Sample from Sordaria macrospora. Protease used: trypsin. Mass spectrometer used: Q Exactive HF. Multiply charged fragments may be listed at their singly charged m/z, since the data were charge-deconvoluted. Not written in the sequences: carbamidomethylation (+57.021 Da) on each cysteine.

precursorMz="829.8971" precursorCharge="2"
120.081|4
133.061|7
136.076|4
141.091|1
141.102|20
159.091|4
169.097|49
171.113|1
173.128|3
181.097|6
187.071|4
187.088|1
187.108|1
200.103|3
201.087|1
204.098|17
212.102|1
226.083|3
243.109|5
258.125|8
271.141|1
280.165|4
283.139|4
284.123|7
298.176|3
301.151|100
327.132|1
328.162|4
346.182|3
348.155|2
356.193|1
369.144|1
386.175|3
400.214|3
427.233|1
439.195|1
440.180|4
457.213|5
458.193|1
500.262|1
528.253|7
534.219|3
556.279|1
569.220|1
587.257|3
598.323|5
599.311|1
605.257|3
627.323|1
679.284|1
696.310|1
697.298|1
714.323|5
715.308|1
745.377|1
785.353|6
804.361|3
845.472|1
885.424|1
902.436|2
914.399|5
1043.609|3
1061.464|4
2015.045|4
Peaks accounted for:
120.081	Imm-F
133.061	y1
141.102	int. PA-CO
159.091	Imm-W
169.097	int. PA
187.071	y2-NH3
200.103	int. AQ
201.087	int. AE
204.098	y2
258.125	b2
271.141	int. AQA
280.165	int. PTV-H2O
283.139	y3-H2O
284.123	y3-NH3
298.176	int. PTV
301.151	y3
348.155	int. AEF
400.214	y4
457.213	b4
500.262	a5
528.253	b5
598.323	y6
696.310	b7-H2O
697.298	b7-NH3
714.323	b7
745.377	y7
785.353	b8
914.399	b9
1061.464	b10
What it could be:
  AWAQAN[Deamidated]AAEFPTVPAN (0.95)
Error: +3.6 ppm; Backbone bonds with an ion: 11 of 15; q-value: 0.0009; Taxon: Sordaria macrospora; Neutral mass: 1657.780 Da; Order not fixed by the main ion series: A1-W2, A3-Q4, N6-A7, P11-T12